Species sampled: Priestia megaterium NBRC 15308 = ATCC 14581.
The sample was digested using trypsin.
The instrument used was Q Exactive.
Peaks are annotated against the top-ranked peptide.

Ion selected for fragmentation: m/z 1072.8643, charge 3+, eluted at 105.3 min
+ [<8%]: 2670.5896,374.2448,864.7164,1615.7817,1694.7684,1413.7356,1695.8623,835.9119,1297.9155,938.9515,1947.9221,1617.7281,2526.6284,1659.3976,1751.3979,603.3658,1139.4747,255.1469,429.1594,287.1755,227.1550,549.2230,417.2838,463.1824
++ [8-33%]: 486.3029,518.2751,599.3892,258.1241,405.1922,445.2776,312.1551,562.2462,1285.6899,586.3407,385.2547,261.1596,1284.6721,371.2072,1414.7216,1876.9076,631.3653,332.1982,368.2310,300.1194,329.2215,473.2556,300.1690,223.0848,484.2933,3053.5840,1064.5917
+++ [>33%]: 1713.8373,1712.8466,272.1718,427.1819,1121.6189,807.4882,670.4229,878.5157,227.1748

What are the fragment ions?
y2 +PR at 272.1718; y3 +L at 385.2547; y4 +T at 486.3029; y5 +L at 599.3892; y6 +A at 670.4229; y7 +H at 807.4882; y8 +A at 878.5157; y9 +W at 1064.5917; y10 +G at 1121.6189; y11 +Y at 1284.6721; y12 +E at 1413.7356; y14 +SD at 1615.7817; y15 +P at 1712.8466; b2 +LL at 227.1748; b3 +F at 374.2448; b4 +A at 445.2776; b5 +W at 631.3653; y2-NH3 at 255.1469; y3-NH3 at 368.2310; a4 at 417.2838; a5 at 603.3658; int. AW at 258.1241; int. LF at 261.1596; int. PSD at 300.1194; int. WI at 300.1690; int. PDV at 312.1551; int. LFA at 332.1982; int. AWI at 371.2072; int. FAW at 405.1922; int. PDVD at 427.1819; int. PSDE at 429.1594; int. DYPS at 463.1824; int. LFAW at 518.2751; y15 13C at 1713.8373

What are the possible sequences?
LLFAWIGNPDVDYPSDEYGWAHALTLPR, probability 0.99